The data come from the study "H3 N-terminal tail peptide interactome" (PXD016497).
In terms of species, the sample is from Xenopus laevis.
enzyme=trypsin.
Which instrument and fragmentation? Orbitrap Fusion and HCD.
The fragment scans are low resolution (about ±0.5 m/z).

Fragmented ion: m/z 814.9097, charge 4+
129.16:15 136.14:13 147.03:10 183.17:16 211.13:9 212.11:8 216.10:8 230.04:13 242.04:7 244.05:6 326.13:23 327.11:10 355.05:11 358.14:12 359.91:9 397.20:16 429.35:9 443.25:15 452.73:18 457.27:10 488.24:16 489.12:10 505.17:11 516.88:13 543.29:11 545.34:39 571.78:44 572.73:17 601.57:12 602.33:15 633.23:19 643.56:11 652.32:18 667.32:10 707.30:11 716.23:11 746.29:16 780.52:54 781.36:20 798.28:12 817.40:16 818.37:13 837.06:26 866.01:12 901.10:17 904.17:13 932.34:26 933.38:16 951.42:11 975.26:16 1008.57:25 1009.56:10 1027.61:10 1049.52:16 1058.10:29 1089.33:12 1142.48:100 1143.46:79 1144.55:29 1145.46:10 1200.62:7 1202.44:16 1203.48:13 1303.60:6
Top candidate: HTHVQDGEAGGITQQIGATNVPLDAIQEQTK [0.99]
Theoretical neutral mass: 3255.6120 Da; Precursor mass error: -0.7 ppm; Intensity explained: 62%; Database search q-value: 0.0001; Observed mass: 3255.610 Da; Order taken from the database: H1-E8, G17-A18, P22-L23, E28-T30
Labelled peaks: {"147.03": "y1", "230.04": "y2-H2O", "244.05": "y4-H2O 2+", "358.14": "y3-H2O or b3-H2O", "452.73": "b8 2+", "488.24": "b9 2+", "505.17": "y4", "516.88": "b10 2+", "545.34": "b11 2+", "571.78": "y10 2+", "633.23": "y5", "652.32": "b13 2+", "716.23": "b14 2+", "746.29": "y6", "780.52": "b15 2+", "817.40": "y7", "837.06": "b16 2+", "901.10": "b18 2+", "932.34": "y8", "933.38": "y8 isotope", "951.42": "b19 2+", "975.26": "b9", "1008.57": "b20 2+", "1058.10": "b21 2+", "1089.33": "b11", "1142.48": "y10", "1143.46": "y10 isotope", "1202.44": "b12", "1203.48": "b12 isotope"}